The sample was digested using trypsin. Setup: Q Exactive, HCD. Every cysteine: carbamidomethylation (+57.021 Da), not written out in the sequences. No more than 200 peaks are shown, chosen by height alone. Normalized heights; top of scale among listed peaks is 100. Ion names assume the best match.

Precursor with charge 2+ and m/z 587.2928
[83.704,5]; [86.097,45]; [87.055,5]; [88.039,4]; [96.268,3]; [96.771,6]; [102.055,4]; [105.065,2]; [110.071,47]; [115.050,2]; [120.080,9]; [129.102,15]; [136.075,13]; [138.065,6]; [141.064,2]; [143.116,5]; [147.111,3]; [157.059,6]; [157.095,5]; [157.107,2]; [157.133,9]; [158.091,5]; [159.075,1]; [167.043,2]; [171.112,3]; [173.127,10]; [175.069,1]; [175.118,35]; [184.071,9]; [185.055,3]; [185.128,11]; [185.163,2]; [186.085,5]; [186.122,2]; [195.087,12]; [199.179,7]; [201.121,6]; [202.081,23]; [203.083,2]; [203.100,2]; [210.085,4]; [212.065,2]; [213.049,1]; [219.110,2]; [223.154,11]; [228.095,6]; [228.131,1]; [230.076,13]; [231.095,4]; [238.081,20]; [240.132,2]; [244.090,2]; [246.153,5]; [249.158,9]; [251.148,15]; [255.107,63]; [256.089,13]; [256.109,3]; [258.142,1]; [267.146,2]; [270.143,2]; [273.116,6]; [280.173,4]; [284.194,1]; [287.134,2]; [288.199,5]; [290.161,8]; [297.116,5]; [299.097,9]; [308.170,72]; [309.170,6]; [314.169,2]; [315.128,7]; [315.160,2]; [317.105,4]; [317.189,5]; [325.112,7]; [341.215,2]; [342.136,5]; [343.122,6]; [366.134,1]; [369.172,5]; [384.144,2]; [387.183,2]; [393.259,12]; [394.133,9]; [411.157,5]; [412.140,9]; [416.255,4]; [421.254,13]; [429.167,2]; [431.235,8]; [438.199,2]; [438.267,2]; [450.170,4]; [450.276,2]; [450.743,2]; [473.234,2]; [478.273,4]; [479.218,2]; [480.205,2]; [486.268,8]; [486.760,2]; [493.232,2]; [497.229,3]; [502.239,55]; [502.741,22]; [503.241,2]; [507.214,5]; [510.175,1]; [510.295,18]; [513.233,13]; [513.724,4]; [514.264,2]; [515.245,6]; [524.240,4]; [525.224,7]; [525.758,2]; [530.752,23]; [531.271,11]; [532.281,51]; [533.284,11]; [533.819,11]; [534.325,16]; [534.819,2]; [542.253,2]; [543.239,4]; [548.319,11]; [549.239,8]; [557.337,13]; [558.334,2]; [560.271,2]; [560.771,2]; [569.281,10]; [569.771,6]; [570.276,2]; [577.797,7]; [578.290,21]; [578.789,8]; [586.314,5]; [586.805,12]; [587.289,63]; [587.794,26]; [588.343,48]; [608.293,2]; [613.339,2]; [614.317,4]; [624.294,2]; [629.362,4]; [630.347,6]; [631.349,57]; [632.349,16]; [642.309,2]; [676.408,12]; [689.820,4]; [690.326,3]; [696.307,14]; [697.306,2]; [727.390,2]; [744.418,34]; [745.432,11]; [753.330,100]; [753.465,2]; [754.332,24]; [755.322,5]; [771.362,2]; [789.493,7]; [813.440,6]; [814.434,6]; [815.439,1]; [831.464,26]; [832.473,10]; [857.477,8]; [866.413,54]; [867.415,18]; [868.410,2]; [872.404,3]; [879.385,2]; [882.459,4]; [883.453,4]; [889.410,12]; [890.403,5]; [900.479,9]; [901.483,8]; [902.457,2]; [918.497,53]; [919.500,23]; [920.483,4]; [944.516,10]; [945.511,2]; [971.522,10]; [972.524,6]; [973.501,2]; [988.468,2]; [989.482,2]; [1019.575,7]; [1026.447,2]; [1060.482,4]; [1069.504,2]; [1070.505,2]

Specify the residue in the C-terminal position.
Residue: arginine (R).

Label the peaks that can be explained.
175.118 is y1 +R, 450.170 is y3 +CD, 549.239 is y4 +V, 696.307 is y5 +F, 753.330 is y6 +G, 866.413 is y7 +L, 502.239 is y8²⁺ +H, 1060.482 is y9 +G, 530.752 is y9²⁺, 171.112 is b2 +IG, 308.170 is b3 +H, 421.254 is b4 +L, 478.273 is b5 +G, 157.107 is y1-H2O, 158.091 is y1-NH3, 273.116 is y2-NH3, 493.232 is y8-H2O²⁺, 290.161 is b3-H2O, 143.116 is a2, 280.173 is a3, 393.259 is a4, 450.276 is a5, 578.290 is precursor-H2O²⁺, 587.289 is precursor²⁺, 86.097 is immonium L/I, 88.039 is immonium D, 110.071 is immonium H, 120.080 is immonium F, 309.170 is b3 M+1, 502.741 is y8²⁺ M+1, 503.241 is y8²⁺ M+2, 578.789 is precursor-H2O²⁺ M+1, 587.794 is precursor²⁺ M+1, 697.306 is y5 M+1, 754.332 is y6 M+1, 867.415 is y7 M+1

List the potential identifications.
IGHLGFVCDR (0.99)

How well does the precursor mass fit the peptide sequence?
The m/z should be 587.2953 in theory, so the error is -4.3 ppm.

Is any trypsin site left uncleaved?
No.